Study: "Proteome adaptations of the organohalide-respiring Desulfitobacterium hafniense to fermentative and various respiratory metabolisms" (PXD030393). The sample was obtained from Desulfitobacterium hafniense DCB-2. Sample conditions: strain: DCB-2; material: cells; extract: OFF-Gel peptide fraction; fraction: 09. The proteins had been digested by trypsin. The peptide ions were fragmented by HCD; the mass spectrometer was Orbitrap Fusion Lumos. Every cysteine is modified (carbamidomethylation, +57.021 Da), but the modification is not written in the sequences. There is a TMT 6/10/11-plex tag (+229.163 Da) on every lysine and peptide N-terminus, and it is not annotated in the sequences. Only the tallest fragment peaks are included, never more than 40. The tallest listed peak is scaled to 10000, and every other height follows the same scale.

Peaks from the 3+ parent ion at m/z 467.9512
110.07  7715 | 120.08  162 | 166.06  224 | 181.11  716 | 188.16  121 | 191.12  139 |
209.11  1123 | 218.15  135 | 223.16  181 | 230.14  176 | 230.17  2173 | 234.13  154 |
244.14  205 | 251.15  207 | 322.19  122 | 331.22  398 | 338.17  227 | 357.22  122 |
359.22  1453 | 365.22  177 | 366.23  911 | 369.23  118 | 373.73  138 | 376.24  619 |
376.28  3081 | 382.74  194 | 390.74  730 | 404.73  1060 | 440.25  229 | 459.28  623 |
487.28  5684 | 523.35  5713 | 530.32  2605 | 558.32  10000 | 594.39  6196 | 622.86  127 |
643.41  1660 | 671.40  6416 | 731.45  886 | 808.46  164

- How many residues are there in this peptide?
  Residue count: 8.

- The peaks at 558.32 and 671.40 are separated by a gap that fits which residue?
  For a gap of 113.08, the match is leucine or isoleucine (L/I), with residue mass 113.08.

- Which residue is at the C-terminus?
  The residue is lysine (K).

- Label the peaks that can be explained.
  110.07 (imm. H), 120.08 (imm. F), 181.11 (internal HA-CO), 209.11 (internal HA), 223.16 (internal LH-CO), 230.17 (cleaved tag), 251.15 (internal LH), 322.19 (internal ALH), 331.22 (a1), 359.22 (b1), 366.23 (y4++), 376.28 (y1), 404.73 (b5++), 440.25 (b6++), 459.28 (a2), 487.28 (b2), 523.35 (y2), 530.32 (a3), 558.32 (b3), 594.39 (y3), 643.41 (a4), 671.40 (b4), 731.45 (y4), 808.46 (b5)

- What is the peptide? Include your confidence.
  * EQALHAFK (almost certain, 99%)

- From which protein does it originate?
  DEAD/DEAH box helicase domain protein (Dhaf_1595, B8FPB9), residues 288 to 295.

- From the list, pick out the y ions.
  y1, y2, y3 and y4.

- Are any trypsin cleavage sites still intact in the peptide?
  Zero missed sites.